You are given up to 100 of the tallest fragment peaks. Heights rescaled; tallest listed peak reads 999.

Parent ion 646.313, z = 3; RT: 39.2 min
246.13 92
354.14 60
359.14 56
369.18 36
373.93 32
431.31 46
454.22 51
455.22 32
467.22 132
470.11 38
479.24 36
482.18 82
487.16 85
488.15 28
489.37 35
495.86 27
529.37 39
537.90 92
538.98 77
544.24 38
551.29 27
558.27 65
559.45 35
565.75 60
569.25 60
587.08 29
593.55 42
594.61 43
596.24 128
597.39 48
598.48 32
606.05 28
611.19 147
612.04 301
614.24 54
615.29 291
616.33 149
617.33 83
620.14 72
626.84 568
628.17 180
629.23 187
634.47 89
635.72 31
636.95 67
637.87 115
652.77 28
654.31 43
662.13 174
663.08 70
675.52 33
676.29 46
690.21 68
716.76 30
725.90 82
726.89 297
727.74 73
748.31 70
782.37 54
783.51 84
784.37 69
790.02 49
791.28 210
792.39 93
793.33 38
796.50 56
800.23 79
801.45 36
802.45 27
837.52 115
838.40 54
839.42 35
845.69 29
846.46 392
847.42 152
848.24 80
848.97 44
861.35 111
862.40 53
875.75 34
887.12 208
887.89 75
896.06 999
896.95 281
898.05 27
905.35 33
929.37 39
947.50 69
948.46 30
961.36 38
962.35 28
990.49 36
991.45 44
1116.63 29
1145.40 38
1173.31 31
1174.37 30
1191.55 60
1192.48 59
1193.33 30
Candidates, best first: {"EIELEDAFEN(deam)MGAQLVK": "confident"}
Molecular formula: C84H133N19O31S; Observed mass: 1935.917 Da
Peak labels: y2 246.13; y3 359.14; y4 487.16; y5 558.27; y6 615.29; y8 861.35; y9 990.49; y10++ 569.25; y13++ 726.89; y14++ 783.51; b5 614.24; b7 800.23; b8 947.50; b13++ 725.90; b15++ 846.46; b16++ 896.06; b3-H2O 354.14; b4-H2O 467.22; b15-H2O++ 837.52; b16-H2O++ 887.12; b10++ or b5-H2O 596.24; y12++ or b11++ 662.13; y4 isotope 488.15; y6 isotope 616.33; y8 isotope 862.40; b8 isotope 948.46

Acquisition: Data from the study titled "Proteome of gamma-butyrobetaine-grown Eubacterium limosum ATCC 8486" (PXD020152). The sample comes from Eubacterium limosum. Protein digestion was performed with trypsin. Acquisition instrument: Orbitrap Fusion. MS2 resolution: low (0.5 m/z tolerance).